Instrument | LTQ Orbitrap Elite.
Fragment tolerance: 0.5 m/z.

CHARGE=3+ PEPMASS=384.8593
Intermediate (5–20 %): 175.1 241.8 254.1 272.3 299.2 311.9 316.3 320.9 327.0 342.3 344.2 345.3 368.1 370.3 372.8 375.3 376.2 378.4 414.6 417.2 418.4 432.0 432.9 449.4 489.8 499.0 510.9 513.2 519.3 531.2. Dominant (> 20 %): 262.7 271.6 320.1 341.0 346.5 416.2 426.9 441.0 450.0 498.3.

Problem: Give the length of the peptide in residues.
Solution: 9 residues long.

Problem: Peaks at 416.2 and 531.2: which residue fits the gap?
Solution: Difference 115.0, in line with aspartate (D) (residue mass 115.0).

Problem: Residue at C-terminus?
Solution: R (arginine).

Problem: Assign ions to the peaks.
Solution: y1 (175.1), b5-98^2 (262.7), b3 (299.2), b5^2 (311.9), b6-98^2 (320.1), b8^3 or y8-18^3 (327.0), y5^2 (344.2), b4-98 (368.1), y3 (416.2), y3 M+1 (417.2), b8-98^2 (441.0), y8-98^2 (450.0), y8^2 (499.0), y4 (531.2)

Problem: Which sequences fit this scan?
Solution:
  RAAS[Phospho]RDQLR: 0.99